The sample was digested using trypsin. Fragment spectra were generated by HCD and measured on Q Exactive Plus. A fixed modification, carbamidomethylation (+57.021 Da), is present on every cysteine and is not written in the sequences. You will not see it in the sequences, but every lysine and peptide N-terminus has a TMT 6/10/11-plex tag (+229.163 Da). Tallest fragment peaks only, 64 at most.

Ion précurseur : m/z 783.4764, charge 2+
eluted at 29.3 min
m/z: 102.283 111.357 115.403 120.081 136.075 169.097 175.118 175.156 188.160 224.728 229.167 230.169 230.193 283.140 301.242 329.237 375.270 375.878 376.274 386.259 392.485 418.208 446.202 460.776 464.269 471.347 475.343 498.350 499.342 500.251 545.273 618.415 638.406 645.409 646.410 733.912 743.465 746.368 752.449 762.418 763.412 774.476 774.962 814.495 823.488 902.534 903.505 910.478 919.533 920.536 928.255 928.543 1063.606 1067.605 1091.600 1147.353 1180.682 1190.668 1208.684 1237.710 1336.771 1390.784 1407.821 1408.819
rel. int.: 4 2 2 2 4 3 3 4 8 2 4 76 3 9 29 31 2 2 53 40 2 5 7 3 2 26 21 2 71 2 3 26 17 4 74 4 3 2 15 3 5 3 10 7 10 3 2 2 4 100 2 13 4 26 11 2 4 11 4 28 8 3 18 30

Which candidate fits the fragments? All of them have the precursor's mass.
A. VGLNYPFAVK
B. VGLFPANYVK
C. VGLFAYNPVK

Candidate B: VGLFPANYVK. b and y ion matches: 10 for A, 19 for B and 13 for C.

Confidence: high
Peak identities: 376.274 y1; 475.343 y2; 638.406 y3; 752.449 y4; 823.488 y5; 920.536 y6; 460.776 y6++; 1067.605 y7; 1180.682 y8; 1237.710 y9; 329.237 b1; 386.259 b2; 499.342 b3; 646.410 b4; 743.465 b5; 814.495 b6; 928.543 b7; 1091.600 b8; 1190.668 b9; 903.505 y6-NH3; 301.242 a1; 471.347 a3; 618.415 a4; 1063.606 a8; 774.476 parent-H2O++; 774.962 parent-NH3++; 169.097 int. PA; 283.140 int. PAN; 446.202 int. PANY; 545.273 int. PANYV; 120.081 Imm-F; 136.075 Imm-Y; 230.169 whole tag